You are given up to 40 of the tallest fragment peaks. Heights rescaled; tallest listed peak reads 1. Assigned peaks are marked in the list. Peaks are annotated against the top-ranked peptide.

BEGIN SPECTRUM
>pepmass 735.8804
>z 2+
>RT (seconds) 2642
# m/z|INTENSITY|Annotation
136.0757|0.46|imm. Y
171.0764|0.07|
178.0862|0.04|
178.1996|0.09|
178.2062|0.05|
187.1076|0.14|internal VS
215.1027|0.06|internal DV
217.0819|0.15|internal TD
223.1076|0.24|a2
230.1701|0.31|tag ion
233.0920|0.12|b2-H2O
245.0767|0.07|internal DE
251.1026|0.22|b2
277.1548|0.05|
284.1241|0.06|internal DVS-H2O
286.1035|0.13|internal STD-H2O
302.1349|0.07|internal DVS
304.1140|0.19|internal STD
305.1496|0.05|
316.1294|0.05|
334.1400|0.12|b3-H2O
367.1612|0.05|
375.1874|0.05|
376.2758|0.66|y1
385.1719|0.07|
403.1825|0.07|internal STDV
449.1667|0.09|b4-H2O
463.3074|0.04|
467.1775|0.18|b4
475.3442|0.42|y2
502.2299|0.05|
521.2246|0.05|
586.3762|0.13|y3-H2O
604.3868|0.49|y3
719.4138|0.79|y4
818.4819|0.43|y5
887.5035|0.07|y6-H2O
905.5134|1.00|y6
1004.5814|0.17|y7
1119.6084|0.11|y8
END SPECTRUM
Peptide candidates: {"YSTDVSVDEVK[TMT6plex]": "confident, 99%"}
PTMs: a TMT 6/10/11-plex tag on K11 | Molecular formula: C61[13C]4H104N13[15N]O24 | Theoretical neutral mass: 1469.7452 Da | Mass error: +0.7 ppm | Share of listed intensity explained: 91% | Cleavages seen: 9 of 10 | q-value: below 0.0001 | Protein match: Glutamate dehydrogenase 1, mitochondrial (Glud1, P26443) | Species: Mus musculus | Observed mass: 1469.746 Da | Order not fixed by the main ion series: Y1-S2

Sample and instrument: The sample derives from Mus musculus. Sample conditions: run type: fraction series; material: liver; genotype: Hlcs floxed; time: 24 h fasted; tmt mix: eGFP-injected control and iCre-injected Hlcs liver knockout; fraction: 3. Digestion of the proteins employed trypsin. Acquisition details: instrument Orbitrap Fusion Lumos, fragmentation HCD.